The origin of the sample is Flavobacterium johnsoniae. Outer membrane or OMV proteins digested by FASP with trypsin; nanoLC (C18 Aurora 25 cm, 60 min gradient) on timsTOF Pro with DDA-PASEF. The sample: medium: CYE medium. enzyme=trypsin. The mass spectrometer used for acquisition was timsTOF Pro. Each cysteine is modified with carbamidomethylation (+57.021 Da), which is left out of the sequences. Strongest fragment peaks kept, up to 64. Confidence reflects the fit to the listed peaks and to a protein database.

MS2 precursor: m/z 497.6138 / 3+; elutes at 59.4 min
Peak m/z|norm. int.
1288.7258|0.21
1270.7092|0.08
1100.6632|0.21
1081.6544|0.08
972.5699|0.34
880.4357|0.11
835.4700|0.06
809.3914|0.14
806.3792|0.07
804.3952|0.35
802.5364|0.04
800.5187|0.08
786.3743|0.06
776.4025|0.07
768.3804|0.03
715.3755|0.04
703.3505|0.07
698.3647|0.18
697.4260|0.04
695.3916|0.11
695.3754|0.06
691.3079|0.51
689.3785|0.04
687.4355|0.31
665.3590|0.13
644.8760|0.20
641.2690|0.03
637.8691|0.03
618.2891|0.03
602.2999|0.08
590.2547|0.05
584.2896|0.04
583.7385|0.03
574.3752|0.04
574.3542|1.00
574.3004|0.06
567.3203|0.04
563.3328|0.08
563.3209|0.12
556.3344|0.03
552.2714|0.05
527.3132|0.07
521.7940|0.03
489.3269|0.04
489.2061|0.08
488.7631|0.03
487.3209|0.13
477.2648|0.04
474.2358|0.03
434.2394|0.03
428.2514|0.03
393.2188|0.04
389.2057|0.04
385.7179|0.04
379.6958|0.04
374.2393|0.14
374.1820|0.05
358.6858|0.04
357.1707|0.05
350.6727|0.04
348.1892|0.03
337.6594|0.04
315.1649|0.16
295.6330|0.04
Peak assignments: 374.2393 = y3, 487.3209 = y4, 574.3542 = y5, 687.4355 = y6, 800.5187 = y7, 972.5699 = y9, 1100.6632 = y10, 1288.7258 = y12, 644.8760 = y12^2, 695.3916 = y13^2, 691.3079 = b7, 804.3952 = b8, 1270.7092 = y12-H2O, 786.3743 = b8-H2O, 315.1649 = SLN internal, 374.1820 = GMKG internal, 428.2514 = ISLN internal
Potential peptides:
1. TTGMKGDIISLNLK	99%
Chemical formula: C64H115N17O21S; Precursor mass error: +1.4 ppm; Cleavages seen: 9 of 13; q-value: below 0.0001; Source protein: DUF3570 domain-containing protein (SAMN05444388_12510, A0A1M5W928); Protein positions: 377-390; Neutral mass: 1489.820 Da; Residues the ladder does not order: G3-M4, G6-D7, N12-K14